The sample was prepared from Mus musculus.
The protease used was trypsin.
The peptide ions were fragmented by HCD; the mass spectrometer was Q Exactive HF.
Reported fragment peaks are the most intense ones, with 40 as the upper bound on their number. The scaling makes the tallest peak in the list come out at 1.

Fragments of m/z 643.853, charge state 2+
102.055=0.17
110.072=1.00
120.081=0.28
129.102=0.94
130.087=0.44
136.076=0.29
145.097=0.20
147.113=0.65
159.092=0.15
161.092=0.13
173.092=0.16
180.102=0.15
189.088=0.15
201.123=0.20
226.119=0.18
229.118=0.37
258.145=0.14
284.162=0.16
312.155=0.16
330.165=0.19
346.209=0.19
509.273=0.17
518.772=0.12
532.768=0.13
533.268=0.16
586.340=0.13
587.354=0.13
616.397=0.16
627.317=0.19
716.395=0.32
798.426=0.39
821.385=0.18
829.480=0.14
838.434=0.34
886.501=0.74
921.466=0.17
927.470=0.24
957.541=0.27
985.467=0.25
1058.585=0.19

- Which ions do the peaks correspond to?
  147.113	y1 +K
346.209	y3 +AQ
587.354	y5 +QL
716.395	y6 +E
829.480	y7 +L
886.501	y8 +G
957.541	y9 +A
1058.585	y10 +T
229.118	b2 +LD
330.165	b3 +T
129.102	y1-H2O
130.087	y1-NH3
258.145	y2-NH3
312.155	b3-H2O
201.123	a2
102.055	immonium E

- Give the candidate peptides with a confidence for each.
  LDTAGLEQLAQK
Estimated confidence: 99%

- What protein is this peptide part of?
  Alanine--tRNA ligase, mitochondrial (Aars2, Q14CH7), residues 459 to 470.

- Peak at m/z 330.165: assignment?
  What appears at m/z 330.165 is b3, namely the first 3 residues (LDT), charge 1+.